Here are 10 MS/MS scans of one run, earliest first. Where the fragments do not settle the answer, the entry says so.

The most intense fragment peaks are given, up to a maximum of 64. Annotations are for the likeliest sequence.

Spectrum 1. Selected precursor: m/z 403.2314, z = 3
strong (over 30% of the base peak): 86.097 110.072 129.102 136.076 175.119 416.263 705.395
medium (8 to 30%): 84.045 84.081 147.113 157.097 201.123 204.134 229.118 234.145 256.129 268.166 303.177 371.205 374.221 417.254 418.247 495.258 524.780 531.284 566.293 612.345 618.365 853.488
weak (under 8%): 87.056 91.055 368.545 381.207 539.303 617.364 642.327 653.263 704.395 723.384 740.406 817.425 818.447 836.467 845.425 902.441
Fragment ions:
84.045: imm Q-NH3
84.081: imm K-NH3
86.097: imm L/I
110.072: imm H
129.102: y1-H2O
147.113: y1
157.097: a2
234.145: y2
256.129: b3
268.166: internal-PAV
371.205: y3
374.221: y10^3
418.247: y7-H2O^2
612.345: y5
723.384: y6-NH3
740.406: y6
836.467: y7-NH3
853.488: y7
Likeliest peptide: SPAVLQLQHSK, 99%

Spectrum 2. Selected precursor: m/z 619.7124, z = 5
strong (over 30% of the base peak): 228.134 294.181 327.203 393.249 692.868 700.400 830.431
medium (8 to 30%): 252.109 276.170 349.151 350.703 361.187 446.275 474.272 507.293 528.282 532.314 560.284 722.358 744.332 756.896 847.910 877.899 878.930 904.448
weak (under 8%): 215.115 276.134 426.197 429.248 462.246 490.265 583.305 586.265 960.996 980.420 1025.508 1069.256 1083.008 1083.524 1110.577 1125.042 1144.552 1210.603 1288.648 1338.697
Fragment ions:
252.109: b2
350.703: y7^2
532.314: y5
700.400: y7
722.358: b19^3
847.910: b15^2
904.448: b16^2
960.996: b17^2
1025.508: b18^2
1083.008: b19^2
1125.042: b20-NH3^2
Likeliest peptide: NHSNQQPAGHLREPQLIEDTEPAADAKK, 90%

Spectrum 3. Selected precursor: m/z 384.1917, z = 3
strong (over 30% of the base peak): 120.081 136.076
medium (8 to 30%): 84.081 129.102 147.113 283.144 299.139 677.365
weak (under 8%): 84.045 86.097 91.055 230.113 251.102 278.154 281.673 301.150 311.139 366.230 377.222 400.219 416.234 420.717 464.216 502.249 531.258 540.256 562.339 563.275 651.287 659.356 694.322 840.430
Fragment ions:
84.081: imm K-NH3
120.081: imm F
129.102: y1-H2O
136.076: imm Y
147.113: y1
278.154: y2
281.673: y5^2
283.144: a2
301.150: internal-DGK
311.139: b2
377.222: y3
400.219: internal-DGKV
416.234: internal-GKVM
420.717: y7^2
464.216: internal-YDGK
502.249: y8^2
562.339: y5
659.356: y6-H2O
677.365: y6
840.430: y7
Likeliest peptide: FYYDGKVMK, 99%

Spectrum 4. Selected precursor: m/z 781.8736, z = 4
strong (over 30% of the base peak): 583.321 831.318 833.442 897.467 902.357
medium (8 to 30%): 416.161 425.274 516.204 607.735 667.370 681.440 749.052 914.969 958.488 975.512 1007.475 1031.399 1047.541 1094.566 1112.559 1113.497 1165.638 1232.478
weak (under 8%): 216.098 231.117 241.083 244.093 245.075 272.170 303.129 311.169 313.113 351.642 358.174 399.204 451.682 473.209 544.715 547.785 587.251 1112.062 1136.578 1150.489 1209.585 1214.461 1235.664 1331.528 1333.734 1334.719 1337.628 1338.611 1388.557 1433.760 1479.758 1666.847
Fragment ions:
244.093: internal-GEG
245.075: internal-DE
351.642: b8^2
416.161: b9^2
451.682: b10^2
473.209: b5
516.204: b11^2
544.715: b12^2
587.251: b7
607.735: b14-H2O^2
681.440: y6
831.318: b9
833.442: y15^2
897.467: y17^2
902.357: b10
975.512: y19^2
1031.399: b11
1047.541: y21^2
1112.062: y22^2
1112.559: y22^2 isotope
1214.461: b14-H2O
1232.478: b14
1388.557: b16
Likeliest peptide: RSGGDGGDEAEGSGVGAGEGETVQHFPLARPK, 90%

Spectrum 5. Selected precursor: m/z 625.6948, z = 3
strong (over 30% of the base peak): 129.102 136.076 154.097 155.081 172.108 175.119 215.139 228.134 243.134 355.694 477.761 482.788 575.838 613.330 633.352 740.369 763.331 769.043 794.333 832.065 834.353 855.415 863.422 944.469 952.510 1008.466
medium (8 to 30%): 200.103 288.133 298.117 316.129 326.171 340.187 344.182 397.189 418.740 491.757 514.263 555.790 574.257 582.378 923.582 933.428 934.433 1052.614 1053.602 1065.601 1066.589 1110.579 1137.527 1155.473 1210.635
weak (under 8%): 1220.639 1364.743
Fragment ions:
129.102: y1-H2O
355.694: b6^2
514.263: b4
582.378: y5
613.330: b5
923.582: y8
952.510: b8
1052.614: y9
1065.601: b9
1364.743: b12
Likeliest peptide: VREEVPLELVEAHVKK, 99%

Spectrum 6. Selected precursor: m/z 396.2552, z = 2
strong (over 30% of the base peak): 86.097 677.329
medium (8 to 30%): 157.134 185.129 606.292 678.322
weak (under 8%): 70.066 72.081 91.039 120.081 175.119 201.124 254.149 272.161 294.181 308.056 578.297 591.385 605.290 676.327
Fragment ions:
86.097: imm L/I
120.081: imm F
157.134: internal-AL-CO
185.129: internal-AL
201.124: b2
254.149: b3-H2O
272.161: b3
294.181: y2
591.385: y5
Likeliest peptide: LSALLFK, 80%; else LSAILFK, 10%
These differ only by I and L, which have the same mass.

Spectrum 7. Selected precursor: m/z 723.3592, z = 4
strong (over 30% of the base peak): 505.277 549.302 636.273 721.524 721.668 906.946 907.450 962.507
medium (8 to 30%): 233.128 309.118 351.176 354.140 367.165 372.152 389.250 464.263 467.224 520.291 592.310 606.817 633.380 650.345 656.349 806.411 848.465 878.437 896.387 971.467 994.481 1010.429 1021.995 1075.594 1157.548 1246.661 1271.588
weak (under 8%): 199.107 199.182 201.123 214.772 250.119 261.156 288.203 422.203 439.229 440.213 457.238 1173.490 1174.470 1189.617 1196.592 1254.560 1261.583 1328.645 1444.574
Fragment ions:
351.176: b3
464.263: b4
549.302: y9^2
606.817: y10^2
650.345: b5
656.349: y11^2
806.411: y13^2
878.437: y15^2
906.946: y16^2
971.467: y17^2
1021.995: y18^2
1261.583: b12-H2O
Likeliest peptide: NVHLWTPTEGGSWNVDQRPFVGHTR, 90%
Further peaks fit a co-eluting peptide: SRDYNPYNYSDSISPFNK (3+, m/z 723.00): y2 261.156, y4 505.277, y5 592.310, b5 636.273, b7 896.387, y8 907.450, y9 994.481, b8 1010.429, y10 1157.548, b9 1173.490, y11 1271.588

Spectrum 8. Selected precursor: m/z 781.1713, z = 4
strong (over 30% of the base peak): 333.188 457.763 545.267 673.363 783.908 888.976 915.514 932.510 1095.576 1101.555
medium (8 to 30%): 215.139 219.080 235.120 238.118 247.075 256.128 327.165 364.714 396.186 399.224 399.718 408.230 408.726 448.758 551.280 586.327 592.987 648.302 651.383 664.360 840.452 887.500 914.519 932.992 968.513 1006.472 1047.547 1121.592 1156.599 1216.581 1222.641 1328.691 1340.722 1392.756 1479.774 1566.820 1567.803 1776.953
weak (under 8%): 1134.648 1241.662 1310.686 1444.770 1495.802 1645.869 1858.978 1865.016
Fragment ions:
215.139: internal-LT
235.120: internal-PH
238.118: internal-PSA-H2O
256.128: internal-PSA
327.165: internal-PSAA
333.188: y3
364.714: b7-H2O^2
408.230: b8-H2O^2
408.726: b8-NH3^2
457.763: b9-H2O^2
545.267: y5
592.987: y17^3
664.360: b14-H2O^2
673.363: y6
783.908: y15^2
840.452: y16^2
887.500: y8
888.976: y17^2
914.519: b9-H2O
915.514: b9-NH3
1095.576: y22^2
1121.592: y10
1222.641: y11
1241.662: b13-NH3
1328.691: b14-NH3
1392.756: y13
1479.774: y14
1566.820: y15
1776.953: y17
Likeliest peptide: QAKLPHASVPSAASPLSSGLTSFTLKPDGTR, 90%

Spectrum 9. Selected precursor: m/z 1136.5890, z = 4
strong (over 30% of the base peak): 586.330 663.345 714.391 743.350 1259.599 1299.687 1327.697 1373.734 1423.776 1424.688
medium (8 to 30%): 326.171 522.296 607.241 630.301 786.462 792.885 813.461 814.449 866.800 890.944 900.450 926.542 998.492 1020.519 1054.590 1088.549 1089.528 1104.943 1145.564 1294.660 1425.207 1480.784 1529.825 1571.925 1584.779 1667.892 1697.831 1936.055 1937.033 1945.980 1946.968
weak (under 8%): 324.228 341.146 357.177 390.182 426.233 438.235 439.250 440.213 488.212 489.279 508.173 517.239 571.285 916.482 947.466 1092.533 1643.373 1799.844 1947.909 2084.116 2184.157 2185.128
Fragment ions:
324.228: internal-PII
326.171: internal-PEV
341.146: internal-NPE
357.177: b3
438.235: y3
440.213: internal-NPEV
488.212: internal-FNPE
517.239: internal-PQYQ
630.301: b10^2
663.345: y5
743.350: b12^2
792.885: b13^2
866.800: y23^3
890.944: b15-H2O^2
998.492: b8
1088.549: y19^2
1145.564: b9
1259.599: b10
1299.687: y23^2
1480.784: b25-H2O^2
1529.825: y27^2
1584.779: b13
1697.831: b14
1945.980: b16
1946.968: b16 isotope
Likeliest peptide: IDQLDREQFNPEVITFPIIVHFGIRPAQLSYAGDPQYQK, 90%

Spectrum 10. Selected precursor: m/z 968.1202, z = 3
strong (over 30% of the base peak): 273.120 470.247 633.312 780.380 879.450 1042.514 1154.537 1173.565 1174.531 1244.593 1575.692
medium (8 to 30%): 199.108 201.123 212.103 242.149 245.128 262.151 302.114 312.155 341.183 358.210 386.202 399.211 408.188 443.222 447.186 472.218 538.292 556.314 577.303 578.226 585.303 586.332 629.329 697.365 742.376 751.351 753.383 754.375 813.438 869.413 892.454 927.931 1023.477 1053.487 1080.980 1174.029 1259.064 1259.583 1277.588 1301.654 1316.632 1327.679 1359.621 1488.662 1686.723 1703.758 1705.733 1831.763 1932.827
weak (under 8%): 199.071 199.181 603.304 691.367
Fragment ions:
242.149: internal-QI
245.128: a3
262.151: y2
273.120: b3
302.114: internal-WD
358.210: a4
386.202: b4
399.211: y3
443.222: b5
470.247: y4
472.218: internal-GLWD
556.314: b6
633.312: y5
780.380: y6
879.450: y7
1023.477: y17^2
1042.514: y8
1080.980: y18^2
1173.565: y9
1174.029: y19^2
1174.531: y19^2 isotope
1244.593: y10
1327.679: b12
1359.621: y11
1488.662: y12
1575.692: y13
1686.723: y14-NH3
1703.758: y14
Likeliest peptide: SGQIGLWDLTQQSEDAMYVFYAHSR, 99%

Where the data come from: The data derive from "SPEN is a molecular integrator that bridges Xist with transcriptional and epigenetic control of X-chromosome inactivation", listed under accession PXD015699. The sample analysed here came from Mus musculus. The study asks how the Xist-binding protein SPEN mediates gene silencing during X-chromosome loss of activity in mouse embryos and embryonic stem cells. Proteomics after GFP-trap pull-down from nuclear extracts was used to identify protein partners of SPEN's SPOC domain. The sample: material: nuclear extract; extract: GFP-trap immunoprecipitate. Digestion: trypsin. The instrument in this experiment was Q Exactive HF-X; ions were fragmented by HCD.